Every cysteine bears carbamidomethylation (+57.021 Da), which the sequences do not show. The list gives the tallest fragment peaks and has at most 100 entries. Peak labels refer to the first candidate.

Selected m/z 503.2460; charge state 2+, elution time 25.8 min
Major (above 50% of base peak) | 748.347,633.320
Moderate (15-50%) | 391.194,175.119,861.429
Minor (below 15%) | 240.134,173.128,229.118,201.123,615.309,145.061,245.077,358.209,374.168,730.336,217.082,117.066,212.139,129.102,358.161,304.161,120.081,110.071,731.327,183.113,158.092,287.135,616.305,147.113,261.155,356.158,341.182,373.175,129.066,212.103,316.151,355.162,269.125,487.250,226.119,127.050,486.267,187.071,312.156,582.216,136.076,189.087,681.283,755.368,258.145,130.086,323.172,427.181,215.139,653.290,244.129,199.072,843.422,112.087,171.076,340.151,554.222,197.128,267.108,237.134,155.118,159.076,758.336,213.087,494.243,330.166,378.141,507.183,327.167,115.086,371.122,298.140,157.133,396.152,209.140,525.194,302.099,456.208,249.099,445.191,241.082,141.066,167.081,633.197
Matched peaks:
mz,ion
175.119,y1 +R
304.161,y2 +E
391.194,y3 +S
633.320,y5 +EL
748.347,y6 +D
861.429,y7 +L
145.061,b2 +GS
258.145,b3 +L
373.175,b4 +D
158.092,y1-NH3
287.135,y2-NH3
374.168,y3-NH3
486.267,y4-H2O
487.250,y4-NH3
244.129,y4-NH3++
730.336,y6-H2O
731.327,y6-NH3
843.422,y7-H2O
127.050,b2-H2O
240.134,b3-H2O
355.162,b4-H2O
117.066,a2
494.243,p-H2O++
173.128,int SL-CO
183.113,int SL-H2O
189.087,int SE-CO
199.072,int SE-H2O
201.123,int SL
217.082,int SE
229.118,int LD
245.077,int DE
298.140,int SLD-H2O
312.156,int ELS-H2O
316.151,int SLD
330.166,int ELS
340.151,int LDE-H2O
358.161,int LDE
445.191,int SLDE
112.087,imm R-NH3
Sequence: GSLDELSER (confidence 99%)
Modifications: none
Monoisotopic mass: 1004.4775 Da
Intensity explained: 76%
Observed mass: 1004.477 Da
Stretches of unproven order: G1-S2, E5-L6

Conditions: Material from Mus musculus was analysed. Sample conditions: material: liver extracellular matrix scaffold; genotype: wild type (Mfap2+/+ littermate); treatment: carbon tetrachloride (CCl4) injection; time: 8 weeks of CCl4; extract: decellularized insoluble matrix, in-solution digest. enzyme=trypsin. Which instrument and fragmentation? LTQ Orbitrap Elite and HCD.